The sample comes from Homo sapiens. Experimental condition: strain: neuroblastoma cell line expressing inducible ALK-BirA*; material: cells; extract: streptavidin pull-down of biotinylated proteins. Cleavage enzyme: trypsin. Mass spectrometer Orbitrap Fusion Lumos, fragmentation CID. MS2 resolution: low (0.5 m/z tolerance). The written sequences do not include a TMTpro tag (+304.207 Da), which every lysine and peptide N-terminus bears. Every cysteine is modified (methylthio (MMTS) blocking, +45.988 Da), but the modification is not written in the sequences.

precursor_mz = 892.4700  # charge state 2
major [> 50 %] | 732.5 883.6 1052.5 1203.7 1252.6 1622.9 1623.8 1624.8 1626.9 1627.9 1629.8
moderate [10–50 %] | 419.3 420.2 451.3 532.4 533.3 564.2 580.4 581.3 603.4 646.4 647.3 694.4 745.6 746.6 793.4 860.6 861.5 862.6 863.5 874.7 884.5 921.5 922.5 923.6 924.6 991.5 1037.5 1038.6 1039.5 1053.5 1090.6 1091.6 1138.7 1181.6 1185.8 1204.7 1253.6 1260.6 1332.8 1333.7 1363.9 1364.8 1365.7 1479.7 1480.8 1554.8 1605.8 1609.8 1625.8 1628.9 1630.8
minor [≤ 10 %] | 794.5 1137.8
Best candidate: NIAEMQVLGGYER (confidence 99%)
Modified residues: only the fixed ones
Molecular formula: C71[13C]7H127N19[15N]2O24S
Calculated monoisotopic mass: 1782.9259 Da
Precursor error: -0.3 ppm
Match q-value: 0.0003
Organism: Homo sapiens
Annotated peaks: y5 = 581.3, y6 +L = 694.4, y7 +V = 793.4, y8 +Q = 921.5, y9 +M = 1052.5, y10 +E = 1181.6, y11 +A = 1252.6, y12 +I = 1365.7, b1 +N = 419.3, b2 +I = 532.4, b3 +A = 603.4, b4 +E = 732.5, b5 +M = 863.5, b6 +Q = 991.5, b7 +V = 1090.6, b8 +L = 1203.7, b9 +G = 1260.6, b12 +GYE = 1609.8, prec-18^2+ = 883.6, b1 13C = 420.2, b2 13C = 533.3, y7 13C = 794.5, y8 13C = 922.5, y9 13C = 1053.5, b7 13C = 1091.6, b8 13C = 1204.7, y11 13C = 1253.6